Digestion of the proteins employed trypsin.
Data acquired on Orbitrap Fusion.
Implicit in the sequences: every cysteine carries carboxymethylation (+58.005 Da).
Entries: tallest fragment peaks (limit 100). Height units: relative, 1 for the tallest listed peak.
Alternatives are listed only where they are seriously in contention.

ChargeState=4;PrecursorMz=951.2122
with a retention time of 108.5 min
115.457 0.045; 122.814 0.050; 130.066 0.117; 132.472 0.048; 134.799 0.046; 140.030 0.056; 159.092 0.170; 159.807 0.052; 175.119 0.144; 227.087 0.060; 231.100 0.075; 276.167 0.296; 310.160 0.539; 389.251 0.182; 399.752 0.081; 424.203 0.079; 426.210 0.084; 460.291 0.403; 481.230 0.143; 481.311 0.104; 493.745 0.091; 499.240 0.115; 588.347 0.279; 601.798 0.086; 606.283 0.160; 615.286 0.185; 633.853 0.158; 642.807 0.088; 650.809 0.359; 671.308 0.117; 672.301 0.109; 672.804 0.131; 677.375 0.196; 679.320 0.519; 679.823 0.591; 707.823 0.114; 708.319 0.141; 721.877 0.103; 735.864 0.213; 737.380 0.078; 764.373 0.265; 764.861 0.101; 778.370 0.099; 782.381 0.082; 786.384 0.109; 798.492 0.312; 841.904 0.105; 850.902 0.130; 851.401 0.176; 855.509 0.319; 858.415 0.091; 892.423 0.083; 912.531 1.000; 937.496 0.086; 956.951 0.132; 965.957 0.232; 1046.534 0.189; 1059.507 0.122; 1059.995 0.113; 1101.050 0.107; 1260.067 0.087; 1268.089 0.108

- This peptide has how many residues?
  Residue count: 33.

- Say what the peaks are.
  175.12 y1+ +R; 276.17 y2+ +T; 389.25 y3+ +L; 460.29 y4+ +A; 588.35 y5+ +Q; 798.49 y7+ +PL; 399.75 y7++; 855.51 y8+ +G; 912.53 y9+ +G; 633.85 y10++ +K(+226.08); 677.38 y11++ +S; 858.42 y23+++; 764.37 b6+; 851.40 b7+ +S; 426.21 b7++; 615.29 b10++ +YSQ; 650.81 b11++ +A; 679.32 b12++ +G; 735.86 b13++ +I; 786.38 b14++ +T; 850.90 b15++ +E; 965.96 b17++ +TE; 606.28 b10-H2O++; 841.90 b15-H2O++; 892.42 b16-H2O++; 956.95 b17-H2O++; 1260.07 b23-NH3++; 231.10 internal-TE; 159.09 imm. W; 679.82 b12++ M+1

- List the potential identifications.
    RVEHNQSYSQAGITETEWTSGSSK(+226.08)GGPLQALTR: fairly confident

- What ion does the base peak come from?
  Ion y9+ is the peak at m/z 912.531: the last 9 residues (GGPLQALTR), charge 1+.

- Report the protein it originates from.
  Lamina-associated polypeptide 2, isoforms beta/gamma (TMPO, P42167), residues 216 to 248.